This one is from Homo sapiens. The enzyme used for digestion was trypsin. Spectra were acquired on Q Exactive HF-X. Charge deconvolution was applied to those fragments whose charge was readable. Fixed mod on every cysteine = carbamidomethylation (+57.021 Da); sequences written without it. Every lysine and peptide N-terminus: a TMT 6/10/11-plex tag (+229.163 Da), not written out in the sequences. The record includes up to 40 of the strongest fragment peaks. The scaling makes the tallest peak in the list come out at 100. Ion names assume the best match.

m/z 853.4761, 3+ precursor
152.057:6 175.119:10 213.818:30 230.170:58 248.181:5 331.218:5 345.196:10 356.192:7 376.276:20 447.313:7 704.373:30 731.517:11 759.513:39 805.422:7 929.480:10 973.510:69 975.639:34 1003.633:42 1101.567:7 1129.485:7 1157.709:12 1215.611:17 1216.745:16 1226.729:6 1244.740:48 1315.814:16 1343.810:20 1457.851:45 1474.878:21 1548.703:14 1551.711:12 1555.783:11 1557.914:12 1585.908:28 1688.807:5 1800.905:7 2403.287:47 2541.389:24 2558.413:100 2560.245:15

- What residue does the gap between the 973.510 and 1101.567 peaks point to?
  The gap is 128.057, which matches glutamine (Q), residue mass 128.059.

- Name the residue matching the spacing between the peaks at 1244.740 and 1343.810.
  The difference is 99.070, which corresponds to valine (V), residue mass 99.068.

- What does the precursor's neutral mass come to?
  First m/z − 1.00728, then × 3: 2557.406 Da.

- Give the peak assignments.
  y1	175.119
tag ion	230.170
b1	331.218
y3-NH3	356.192
y6	704.373
a3	731.517
b3	759.513
y7	805.422
y9	973.510
a5	975.639
b5	1003.633
y10	1101.567
b7	1157.709
y11	1215.611
a8	1216.745
b8-H2O	1226.729
b8	1244.740
a9	1315.814
b9	1343.810
b10	1457.851
y15	1555.783
a11	1557.914
b11	1585.908
parent	2558.413

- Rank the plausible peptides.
  1) TAKPFPGSVNQPATPFSPTR (very high, 99%)

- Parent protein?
  Synaptopodin-2 (SYNPO2, Q9UMS6), residues 588 to 607.

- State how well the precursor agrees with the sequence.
  +0.2 ppm, based on a calculated m/z of 853.4759.

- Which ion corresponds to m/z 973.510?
  It is y9 at m/z 973.510: the last 9 residues (PATPFSPTR), charge 1+.

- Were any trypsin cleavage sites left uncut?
  Missed cleavages: none.